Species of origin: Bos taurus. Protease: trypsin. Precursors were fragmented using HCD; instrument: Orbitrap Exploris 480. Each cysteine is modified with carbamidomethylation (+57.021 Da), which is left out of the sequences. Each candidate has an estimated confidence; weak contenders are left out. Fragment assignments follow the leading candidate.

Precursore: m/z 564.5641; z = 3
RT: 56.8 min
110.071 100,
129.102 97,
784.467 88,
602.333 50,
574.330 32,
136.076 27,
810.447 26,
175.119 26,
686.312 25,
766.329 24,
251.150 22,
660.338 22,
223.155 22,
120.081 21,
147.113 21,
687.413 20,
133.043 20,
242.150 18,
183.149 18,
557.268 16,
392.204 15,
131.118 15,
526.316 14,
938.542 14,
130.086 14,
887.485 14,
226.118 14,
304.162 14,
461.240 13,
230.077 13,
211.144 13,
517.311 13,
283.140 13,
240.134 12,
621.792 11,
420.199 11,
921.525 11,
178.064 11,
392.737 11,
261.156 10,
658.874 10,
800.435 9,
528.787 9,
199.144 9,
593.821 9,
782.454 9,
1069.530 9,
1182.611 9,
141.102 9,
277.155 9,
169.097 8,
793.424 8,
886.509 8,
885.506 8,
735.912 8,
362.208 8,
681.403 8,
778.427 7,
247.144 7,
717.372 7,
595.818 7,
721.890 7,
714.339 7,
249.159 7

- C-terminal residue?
  R, arginine.

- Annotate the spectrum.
  120.081 = Imm-F; 133.043 = a1; 136.076 = Imm-Y; 175.119 = y1; 304.162 = y2; 557.268 = y8++; 621.792 = y9++; 686.312 = y10++; 766.329 = y11++

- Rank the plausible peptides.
  * CCEEFRDYVEER (almost certain)
Further peaks fit a co-eluting peptide: QVRPVTEKLPANHPLLTGQR, 4+, precursor 564.33. Ions: 574.330 = y5; 681.403 = b6; 687.413 = y6; 784.467 = y7; 810.447 = b7; 921.525 = y8; 938.542 = b8